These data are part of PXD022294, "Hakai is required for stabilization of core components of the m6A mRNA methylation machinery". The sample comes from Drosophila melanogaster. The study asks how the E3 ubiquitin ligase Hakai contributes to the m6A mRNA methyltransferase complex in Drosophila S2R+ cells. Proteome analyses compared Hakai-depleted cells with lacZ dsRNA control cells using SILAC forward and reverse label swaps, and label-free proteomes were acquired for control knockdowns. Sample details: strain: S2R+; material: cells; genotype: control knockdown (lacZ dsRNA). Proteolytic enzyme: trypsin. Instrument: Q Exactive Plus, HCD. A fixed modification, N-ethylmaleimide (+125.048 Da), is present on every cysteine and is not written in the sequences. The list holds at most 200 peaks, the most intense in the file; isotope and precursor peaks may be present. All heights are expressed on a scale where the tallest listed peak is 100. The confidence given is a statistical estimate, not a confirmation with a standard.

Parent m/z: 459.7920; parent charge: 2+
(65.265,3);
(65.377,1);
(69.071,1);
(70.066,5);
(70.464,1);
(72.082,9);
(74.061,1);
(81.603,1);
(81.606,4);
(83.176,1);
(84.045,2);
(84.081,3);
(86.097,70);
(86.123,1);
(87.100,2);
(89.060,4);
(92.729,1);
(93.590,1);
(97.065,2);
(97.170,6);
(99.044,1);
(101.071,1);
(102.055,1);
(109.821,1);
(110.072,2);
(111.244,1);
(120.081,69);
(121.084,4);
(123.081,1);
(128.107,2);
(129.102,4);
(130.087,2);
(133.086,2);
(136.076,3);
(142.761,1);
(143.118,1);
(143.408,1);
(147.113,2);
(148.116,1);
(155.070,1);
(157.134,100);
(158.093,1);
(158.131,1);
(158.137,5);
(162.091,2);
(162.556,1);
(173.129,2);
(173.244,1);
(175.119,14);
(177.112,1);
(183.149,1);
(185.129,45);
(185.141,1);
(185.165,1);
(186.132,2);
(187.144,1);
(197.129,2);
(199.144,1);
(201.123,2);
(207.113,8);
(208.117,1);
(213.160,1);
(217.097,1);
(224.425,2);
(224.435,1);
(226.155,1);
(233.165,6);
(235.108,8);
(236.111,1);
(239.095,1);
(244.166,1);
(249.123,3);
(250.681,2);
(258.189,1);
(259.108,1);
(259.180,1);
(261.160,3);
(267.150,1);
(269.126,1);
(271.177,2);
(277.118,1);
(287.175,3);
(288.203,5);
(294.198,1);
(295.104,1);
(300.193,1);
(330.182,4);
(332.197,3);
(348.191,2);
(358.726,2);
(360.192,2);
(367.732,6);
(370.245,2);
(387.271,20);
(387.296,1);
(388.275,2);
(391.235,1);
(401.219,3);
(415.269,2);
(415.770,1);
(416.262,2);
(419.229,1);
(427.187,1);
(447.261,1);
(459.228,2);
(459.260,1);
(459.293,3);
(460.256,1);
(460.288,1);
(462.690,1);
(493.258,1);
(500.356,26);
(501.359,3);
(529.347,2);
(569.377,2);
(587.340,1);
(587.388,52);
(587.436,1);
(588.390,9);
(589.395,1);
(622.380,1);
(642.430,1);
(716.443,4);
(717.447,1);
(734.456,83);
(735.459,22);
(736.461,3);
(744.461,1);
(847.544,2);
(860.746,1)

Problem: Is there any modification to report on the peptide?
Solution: No reportable modification.

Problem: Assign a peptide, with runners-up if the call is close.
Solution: ALFSIVLR (0.99)

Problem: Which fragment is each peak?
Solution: 175.119: y1, 288.203: y2, 387.271: y3, 500.356: y4, 250.681: y4(2+), 587.388: y5, 294.198: y5(2+), 734.456: y6, 367.732: y6(2+), 847.544: y7, 185.129: b2, 332.197: b3, 419.229: b4, 744.461: b7, 158.093: y1-17, 271.177: y2-17, 370.245: y3-17, 569.377: y5-18, 716.443: y6-18, 358.726: y6-18(2+), 415.269: y7-18(2+), 401.219: b4-18, 157.134: a2, 391.235: a4, 173.129: internal SI-28, 185.165: internal IV-28, 201.123: internal SI, 207.113: internal FS-28, 213.160: internal IV, 217.097: internal FS-18, 233.165: internal LF-28, 235.108: internal FS, 261.160: internal LF, 300.193: internal SIV, 330.182: internal LFS-18, 348.191: internal LFS, 447.261: internal FSIV, 72.082: immonium V, 86.097: immonium L/I, 120.081: immonium F, 87.100: immonium L/I M+1, 121.084: immonium F M+1, 158.137: a2 M+1, 186.132: b2 M+1, 208.117: internal FS-28 M+1, 236.111: internal FS M+1, 388.275: y3 M+1, 415.770: y7-18(2+) M+1, 501.359: y4 M+1, 588.390: y5 M+1, 589.395: y5 M+2, 717.447: y6-18 M+1, 735.459: y6 M+1, 736.461: y6 M+2

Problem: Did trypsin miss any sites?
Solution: The peptide contains none.

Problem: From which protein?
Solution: Obelus (obe, Q9VF56), residues 1102 to 1109.

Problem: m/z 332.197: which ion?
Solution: Ion b3 is the peak at m/z 332.197: the first 3 residues (ALF), charge 1+.